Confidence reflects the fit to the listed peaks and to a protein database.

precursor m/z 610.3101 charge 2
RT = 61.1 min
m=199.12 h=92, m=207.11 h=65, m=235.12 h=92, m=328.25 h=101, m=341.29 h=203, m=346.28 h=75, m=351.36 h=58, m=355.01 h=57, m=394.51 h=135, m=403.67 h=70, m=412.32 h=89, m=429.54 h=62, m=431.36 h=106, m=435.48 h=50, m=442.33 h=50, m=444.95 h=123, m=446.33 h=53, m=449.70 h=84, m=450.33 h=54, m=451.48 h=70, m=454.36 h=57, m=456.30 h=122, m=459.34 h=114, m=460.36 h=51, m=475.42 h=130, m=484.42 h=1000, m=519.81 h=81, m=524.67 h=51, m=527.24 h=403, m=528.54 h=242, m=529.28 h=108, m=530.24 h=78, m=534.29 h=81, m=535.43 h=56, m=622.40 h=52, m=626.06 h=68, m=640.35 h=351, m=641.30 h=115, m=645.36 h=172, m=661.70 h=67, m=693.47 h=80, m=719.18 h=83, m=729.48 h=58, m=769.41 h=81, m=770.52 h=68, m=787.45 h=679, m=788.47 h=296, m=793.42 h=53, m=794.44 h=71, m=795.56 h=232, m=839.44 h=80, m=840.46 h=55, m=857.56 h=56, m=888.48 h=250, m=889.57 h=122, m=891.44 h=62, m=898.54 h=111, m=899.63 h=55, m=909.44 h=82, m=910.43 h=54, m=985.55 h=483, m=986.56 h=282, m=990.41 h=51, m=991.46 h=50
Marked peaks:
m/z 207.11: a2
m/z 235.12: b2
m/z 341.29: y3
m/z 394.51: y7 2+
m/z 444.95: y8 2+
m/z 456.30: y4
m/z 484.42: y9-H2O 2+
m/z 519.81: y10-H2O 2+
m/z 527.24: y5
m/z 622.40: y6-H2O
m/z 640.35: y6
m/z 641.30: y6 iso1
m/z 693.47: b6
m/z 769.41: y7-H2O
m/z 787.45: y7
m/z 788.47: y7 iso1
m/z 888.48: y8
m/z 889.57: y8 iso1
m/z 985.55: y9
m/z 986.56: y9 iso1
Proposed peptides:
1. YAPTFIADGHK (confidence 99%)
Elemental formula: C57H82N14O16
Theoretical neutral mass: 1218.6033 Da
Precursor mass error: +1.9 ppm
Bonds covered: 7 of 10
Order not fixed by the main ion series: Y1-A2, G9-K11

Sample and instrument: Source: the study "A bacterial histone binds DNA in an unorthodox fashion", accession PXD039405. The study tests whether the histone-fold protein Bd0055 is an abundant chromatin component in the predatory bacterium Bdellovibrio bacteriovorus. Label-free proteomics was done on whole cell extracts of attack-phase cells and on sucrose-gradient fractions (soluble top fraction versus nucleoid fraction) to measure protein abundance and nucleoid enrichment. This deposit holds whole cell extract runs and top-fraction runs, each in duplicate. Sample conditions: organism: Bdellovibrio bacteriovorus; material: cells; extract: sucrose gradient top fraction (soluble cytosolic proteins); method: LTQ Orbitrap Velos, CID, 120 min stepped gradient. Digestion of the proteins employed trypsin. Peptide fragmentation: CID. Fragments were measured at unit resolution, so match them within 0.5 m/z.